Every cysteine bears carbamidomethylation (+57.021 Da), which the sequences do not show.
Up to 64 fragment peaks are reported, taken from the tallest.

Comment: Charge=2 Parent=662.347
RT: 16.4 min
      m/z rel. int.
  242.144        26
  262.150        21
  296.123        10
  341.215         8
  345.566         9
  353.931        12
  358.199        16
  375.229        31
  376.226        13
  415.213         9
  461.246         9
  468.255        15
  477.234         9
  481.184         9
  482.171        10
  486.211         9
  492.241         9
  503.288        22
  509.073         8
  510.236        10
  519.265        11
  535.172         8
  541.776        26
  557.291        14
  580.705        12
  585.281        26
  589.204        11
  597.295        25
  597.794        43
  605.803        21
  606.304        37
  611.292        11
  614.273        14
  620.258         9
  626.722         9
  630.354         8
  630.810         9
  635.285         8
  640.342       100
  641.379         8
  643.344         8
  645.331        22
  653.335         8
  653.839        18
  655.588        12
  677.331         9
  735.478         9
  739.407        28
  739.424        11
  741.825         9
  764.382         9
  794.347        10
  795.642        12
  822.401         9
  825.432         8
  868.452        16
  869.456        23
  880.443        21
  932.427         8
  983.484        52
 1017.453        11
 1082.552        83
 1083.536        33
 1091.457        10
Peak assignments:
* 262.150 = y2
* 375.229 = y3
* 503.288 = y4
* 640.342 = y5
* 739.424 = y6
* 868.452 = y7
* 983.484 = y8
* 492.241 = y8²⁺
* 1082.552 = y9
* 541.776 = y9²⁺
* 605.803 = y10²⁺
* 242.144 = b2
* 341.215 = b3
* 585.281 = b5
* 358.199 = y3-NH3
* 597.295 = y10-NH3²⁺
* 932.427 = b8-NH3
* 653.335 = parent-H2O²⁺
* 653.839 = parent-NH3²⁺
Candidates, best first:
1. LQVDEVHQLSR	high
Modified residues: none
Bond coverage: 9 of 10
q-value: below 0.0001
Neutral mass: 1322.679 Da
Order taken from the database: S10-R11

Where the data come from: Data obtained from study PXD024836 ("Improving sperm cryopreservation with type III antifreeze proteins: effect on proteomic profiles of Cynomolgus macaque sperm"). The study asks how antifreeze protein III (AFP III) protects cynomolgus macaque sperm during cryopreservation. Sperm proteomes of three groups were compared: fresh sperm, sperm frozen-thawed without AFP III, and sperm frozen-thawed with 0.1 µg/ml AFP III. Recorded for this sample: organism: Macaca fascicularis; material: sperm. Proteins were subjected to digestion with trypsin. Note that the instrument was timsTOF Pro.